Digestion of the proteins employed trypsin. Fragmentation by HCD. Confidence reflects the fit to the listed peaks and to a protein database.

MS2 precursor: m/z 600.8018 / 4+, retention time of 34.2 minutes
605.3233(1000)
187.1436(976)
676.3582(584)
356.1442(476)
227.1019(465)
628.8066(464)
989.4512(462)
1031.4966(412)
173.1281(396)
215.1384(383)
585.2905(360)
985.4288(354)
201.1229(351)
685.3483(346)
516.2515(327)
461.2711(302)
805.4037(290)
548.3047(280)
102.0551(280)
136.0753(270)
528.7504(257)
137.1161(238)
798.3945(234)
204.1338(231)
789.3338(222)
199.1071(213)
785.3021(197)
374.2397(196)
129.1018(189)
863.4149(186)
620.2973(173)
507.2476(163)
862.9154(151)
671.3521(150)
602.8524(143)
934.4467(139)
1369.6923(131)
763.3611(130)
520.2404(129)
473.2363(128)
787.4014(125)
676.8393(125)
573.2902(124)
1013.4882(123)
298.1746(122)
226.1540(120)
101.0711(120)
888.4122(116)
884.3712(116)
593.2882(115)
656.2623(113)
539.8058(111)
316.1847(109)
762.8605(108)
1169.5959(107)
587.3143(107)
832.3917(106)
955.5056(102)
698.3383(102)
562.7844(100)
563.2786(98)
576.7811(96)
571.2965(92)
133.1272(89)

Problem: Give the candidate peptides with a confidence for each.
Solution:
- LSPKDSEKENQIPEEAGSSGLGK, 99%

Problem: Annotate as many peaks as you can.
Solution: 204.13 -> y2; 374.24 -> y4; 461.27 -> y5; 548.30 -> y6; 605.32 -> y7; 676.36 -> y8; 805.40 -> y9; 934.45 -> y10; 1031.50 -> y11; 516.25 -> y11 2+; 201.12 -> b2; 298.17 -> b3; 628.81 -> b11 2+; 1369.69 -> b12; 685.35 -> b12 2+; 798.39 -> b14 2+; 862.92 -> b15 2+; 129.10 -> y1-H2O; 587.31 -> y7-H2O; 787.40 -> y9-H2O; 1013.49 -> y11-H2O; 507.25 -> y11-H2O 2+; 620.30 -> b11-NH3 2+; 676.84 -> b12-NH3 2+; 173.13 -> a2; 199.11 -> internal PE-CO; 226.15 -> internal PK; 227.10 -> internal PE; 356.14 -> internal PEE; 101.07 -> immonium Q; 102.06 -> immonium E; 863.41 -> b15 2+ M+1

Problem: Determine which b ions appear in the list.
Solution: b2, b3, b11, b12, b14 and b15.

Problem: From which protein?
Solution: PCNA-associated factor (PCLAF, Q15004), residues 71 to 93.